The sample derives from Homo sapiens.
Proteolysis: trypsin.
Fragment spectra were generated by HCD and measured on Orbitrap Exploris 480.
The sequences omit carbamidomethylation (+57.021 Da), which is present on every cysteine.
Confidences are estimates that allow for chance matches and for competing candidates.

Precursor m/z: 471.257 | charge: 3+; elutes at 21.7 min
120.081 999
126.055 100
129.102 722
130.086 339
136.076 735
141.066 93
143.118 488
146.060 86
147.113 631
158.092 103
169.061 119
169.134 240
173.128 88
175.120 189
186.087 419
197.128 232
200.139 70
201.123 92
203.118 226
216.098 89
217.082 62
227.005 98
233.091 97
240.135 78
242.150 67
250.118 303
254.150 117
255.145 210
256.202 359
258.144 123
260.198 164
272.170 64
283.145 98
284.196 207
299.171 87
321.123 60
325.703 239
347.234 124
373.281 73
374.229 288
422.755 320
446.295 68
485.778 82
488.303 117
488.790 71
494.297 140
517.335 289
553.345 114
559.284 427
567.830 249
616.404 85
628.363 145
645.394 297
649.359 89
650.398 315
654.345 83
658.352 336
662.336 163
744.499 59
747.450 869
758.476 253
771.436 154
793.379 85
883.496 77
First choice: NYFNEKKDILK
Estimated probability: 99%
Modified residues: none | Calculated monoisotopic mass: 1410.7507 Da | Cleavages seen: 9 of 10 | Taxon: Homo sapiens | Measured neutral mass: 1410.749 Da | Order not shown by the fragments: N4-E5
Labelled peaks: 120.081 -> Imm-F; 129.102 -> y1-H2O; 130.086 -> y1-NH3; 136.076 -> Imm-Y; 147.113 -> y1; 250.118 -> a2; 260.198 -> y2; 373.281 -> y3; 485.778 -> y8-NH3²⁺; 488.303 -> y4; 494.297 -> y8²⁺; 567.830 -> y9²⁺; 616.404 -> y5; 649.359 -> y10²⁺; 744.499 -> y6